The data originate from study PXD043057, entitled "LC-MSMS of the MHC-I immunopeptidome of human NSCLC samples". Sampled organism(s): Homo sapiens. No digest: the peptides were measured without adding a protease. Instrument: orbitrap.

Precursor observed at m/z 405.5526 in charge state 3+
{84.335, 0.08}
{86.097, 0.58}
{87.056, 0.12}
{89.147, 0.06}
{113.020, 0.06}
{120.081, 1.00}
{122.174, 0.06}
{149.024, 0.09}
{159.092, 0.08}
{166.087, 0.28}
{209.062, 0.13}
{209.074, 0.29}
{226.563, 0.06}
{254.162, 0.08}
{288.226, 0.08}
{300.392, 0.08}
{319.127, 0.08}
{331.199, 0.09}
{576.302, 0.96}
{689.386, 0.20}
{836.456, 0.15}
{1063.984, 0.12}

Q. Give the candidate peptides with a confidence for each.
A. RPHNAIFVNF (near certain, 99%)

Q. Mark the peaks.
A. 166.087 -> y1 +F, 254.162 -> b2 +RP, 576.302 -> b5 +HNA, 689.386 -> b6 +I, 836.456 -> b7 +F, 86.097 -> imm L/I, 87.056 -> imm N, 120.081 -> imm F

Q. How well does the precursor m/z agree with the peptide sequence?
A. By calculation the m/z is 405.5525, which means an error of +0.3 ppm.

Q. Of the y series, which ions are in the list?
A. y1.